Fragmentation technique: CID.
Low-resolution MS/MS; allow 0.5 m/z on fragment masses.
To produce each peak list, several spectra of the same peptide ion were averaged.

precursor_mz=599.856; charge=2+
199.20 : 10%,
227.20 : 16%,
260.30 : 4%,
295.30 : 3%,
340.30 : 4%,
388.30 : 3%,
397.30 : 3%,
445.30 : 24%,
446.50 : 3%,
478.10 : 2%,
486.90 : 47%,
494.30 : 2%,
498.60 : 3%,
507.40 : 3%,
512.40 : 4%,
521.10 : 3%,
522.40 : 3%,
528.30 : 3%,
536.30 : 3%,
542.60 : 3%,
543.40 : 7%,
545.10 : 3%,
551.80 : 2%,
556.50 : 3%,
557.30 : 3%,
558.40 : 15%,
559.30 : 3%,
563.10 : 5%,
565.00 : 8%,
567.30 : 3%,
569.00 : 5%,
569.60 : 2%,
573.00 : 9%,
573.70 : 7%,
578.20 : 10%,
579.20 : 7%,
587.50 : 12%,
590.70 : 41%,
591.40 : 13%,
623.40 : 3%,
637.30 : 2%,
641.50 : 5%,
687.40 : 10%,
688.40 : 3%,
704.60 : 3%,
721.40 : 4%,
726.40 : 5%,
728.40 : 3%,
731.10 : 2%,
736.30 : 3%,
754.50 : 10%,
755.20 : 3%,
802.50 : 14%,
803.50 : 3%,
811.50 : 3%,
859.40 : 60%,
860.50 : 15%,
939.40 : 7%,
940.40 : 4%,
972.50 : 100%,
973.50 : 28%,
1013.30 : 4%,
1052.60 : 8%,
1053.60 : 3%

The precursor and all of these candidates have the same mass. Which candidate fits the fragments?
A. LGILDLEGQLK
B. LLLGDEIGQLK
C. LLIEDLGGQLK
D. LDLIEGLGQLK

Candidate B.

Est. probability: 0.99
Identified fragments: 260.30 -> y2; 388.30 -> y3; 445.30 -> y4; 558.40 -> y5; 687.40 -> y6; 802.50 -> y7; 859.40 -> y8; 972.50 -> y9; 486.90 -> y9++; 543.40 -> y10++; 227.20 -> b2; 340.30 -> b3; 397.30 -> b4; 512.40 -> b5; 641.50 -> b6; 754.50 -> b7; 811.50 -> b8; 1052.60 -> b10; 494.30 -> b5-H2O; 623.40 -> b6-H2O; 199.20 -> a2; 590.70 -> p-H2O++; 559.30 -> y5 isotope; 688.40 -> y6 isotope; 803.50 -> y7 isotope; 860.50 -> y8 isotope; 973.50 -> y9 isotope; 1053.60 -> b10 isotope